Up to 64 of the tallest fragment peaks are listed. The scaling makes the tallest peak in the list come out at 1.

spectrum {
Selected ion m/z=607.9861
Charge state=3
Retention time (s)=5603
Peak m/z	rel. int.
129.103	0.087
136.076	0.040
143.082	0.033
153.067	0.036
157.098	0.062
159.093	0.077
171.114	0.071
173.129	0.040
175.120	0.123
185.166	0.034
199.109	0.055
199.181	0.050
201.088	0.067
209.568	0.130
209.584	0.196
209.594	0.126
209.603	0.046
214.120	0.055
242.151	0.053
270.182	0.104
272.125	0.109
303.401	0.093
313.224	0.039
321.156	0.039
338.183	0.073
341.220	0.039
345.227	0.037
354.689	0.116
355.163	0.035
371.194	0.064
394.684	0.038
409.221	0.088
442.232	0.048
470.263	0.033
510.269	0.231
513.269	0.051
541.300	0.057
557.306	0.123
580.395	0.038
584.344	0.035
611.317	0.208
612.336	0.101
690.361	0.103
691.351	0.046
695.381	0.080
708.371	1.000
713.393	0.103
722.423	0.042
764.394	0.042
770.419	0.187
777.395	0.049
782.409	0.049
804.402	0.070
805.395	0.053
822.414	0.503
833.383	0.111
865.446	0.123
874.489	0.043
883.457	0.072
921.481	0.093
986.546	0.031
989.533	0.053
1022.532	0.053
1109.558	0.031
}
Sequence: VGLAEAATSTVNPTTAYR
P(correct): 0.99
Modified residues: none
Molecular formula: C78H128N22O28
Calculated mass: 1820.9268 Da
Mass error: +5.3 ppm
Intensity explained: 69%
Neutral mass: 1820.936 Da
Identified fragments: 175.120 [y1] | 338.183 [y2] | 409.221 [y3] | 510.269 [y4] | 611.317 [y5] | 708.371 [y6] | 354.689 [y6++] | 822.414 [y7] | 921.481 [y8] | 1022.532 [y9] | 1109.558 [y10] | 157.098 [b2] | 270.182 [b3] | 341.220 [b4] | 470.263 [b5] | 541.300 [b6] | 612.336 [b7] | 713.393 [b8] | 321.156 [y2-NH3] | 690.361 [y6-H2O] | 804.402 [y7-H2O] | 805.395 [y7-NH3] | 695.381 [b8-H2O] | 782.409 [b9-H2O] | 883.457 [b10-H2O] | 129.103 [a2] | 313.224 [a4] | 584.344 [a7] | 143.082 [int. AA] | 171.114 [int. GL] | 199.109 [int. PT] | 201.088 [int. AE] | 214.120 [int. VN] | 242.151 [int. GLA] | 272.125 [int. AEA] | 371.194 [int. GLAE] | 136.076 [Y immonium]

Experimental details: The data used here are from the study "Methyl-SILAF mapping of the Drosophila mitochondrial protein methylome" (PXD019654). Organism: Drosophila melanogaster. Proteins were cut into peptides with trypsin. MS2 fragmentation method: HCD.